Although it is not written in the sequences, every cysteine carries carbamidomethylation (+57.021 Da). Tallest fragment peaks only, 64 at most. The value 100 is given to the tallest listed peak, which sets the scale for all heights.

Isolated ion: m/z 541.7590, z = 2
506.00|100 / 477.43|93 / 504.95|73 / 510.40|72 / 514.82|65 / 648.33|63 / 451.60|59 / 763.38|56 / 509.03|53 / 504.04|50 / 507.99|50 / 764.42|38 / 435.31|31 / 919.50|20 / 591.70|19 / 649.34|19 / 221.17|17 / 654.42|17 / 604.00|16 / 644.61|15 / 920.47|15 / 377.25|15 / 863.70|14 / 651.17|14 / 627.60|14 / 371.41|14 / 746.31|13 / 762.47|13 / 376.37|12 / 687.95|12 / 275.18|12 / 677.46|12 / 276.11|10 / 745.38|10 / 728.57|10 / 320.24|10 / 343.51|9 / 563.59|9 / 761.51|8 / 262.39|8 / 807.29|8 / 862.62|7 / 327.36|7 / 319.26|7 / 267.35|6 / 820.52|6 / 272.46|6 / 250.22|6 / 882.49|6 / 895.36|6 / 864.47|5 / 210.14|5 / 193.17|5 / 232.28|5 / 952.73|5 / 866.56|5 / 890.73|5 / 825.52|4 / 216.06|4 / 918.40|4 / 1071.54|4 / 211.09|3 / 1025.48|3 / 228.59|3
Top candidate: YGVDGSQTQK
Confidence in the match: very strong, 99%
Other candidates: none
Molecular formula: C45H71N13O18; Monoisotopic mass: 1081.5040 Da; Observed mass: 1081.503 Da; Order not shown by the fragments: G5-Q7, Q9-K10
Explained peaks:
506.00|100 "?" / 477.43|93 "?" / 504.95|73 "?" / 510.40|72 "?" / 514.82|65 "?" / 648.33|63 "y6" / 451.60|59 "?" / 763.38|56 "y7" / 509.03|53 "?" / 504.04|50 "?" / 507.99|50 "?" / 764.42|38 "?" / 435.31|31 "b4" / 919.50|20 "y9" / 591.70|19 "?" / 649.34|19 "y6 isotope" / 221.17|17 "b2" / 654.42|17 "?" / 604.00|16 "?" / 644.61|15 "?" / 920.47|15 "?" / 377.25|15 "?" / 863.70|14 "?" / 651.17|14 "?" / 627.60|14 "?" / 371.41|14 "?" / 746.31|13 "y7-NH3" / 762.47|13 "?" / 376.37|12 "y3" / 687.95|12 "?" / 275.18|12 "y2" / 677.46|12 "?" / 276.11|10 "?" / 745.38|10 "y7-H2O" / 728.57|10 "?" / 320.24|10 "b3" / 343.51|9 "?" / 563.59|9 "?" / 761.51|8 "?" / 262.39|8 "?" / 807.29|8 "?" / 862.62|7 "y8" / 327.36|7 "?" / 319.26|7 "?" / 267.35|6 "?" / 820.52|6 "?" / 272.46|6 "?" / 250.22|6 "?" / 882.49|6 "?" / 895.36|6 "?" / 864.47|5 "?" / 210.14|5 "?" / 193.17|5 "a2" / 232.28|5 "?" / 952.73|5 "?" / 866.56|5 "?" / 890.73|5 "?" / 825.52|4 "?" / 216.06|4 "?" / 918.40|4 "b9-H2O" / 1071.54|4 "?" / 211.09|3 "?" / 1025.48|3 "?" / 228.59|3 "?"

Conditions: The sample under study is from Arabidopsis thaliana. Digest: trypsin. Mass spectrometer: LTQ Orbitrap Velos. Fragment tolerance: 0.5 m/z.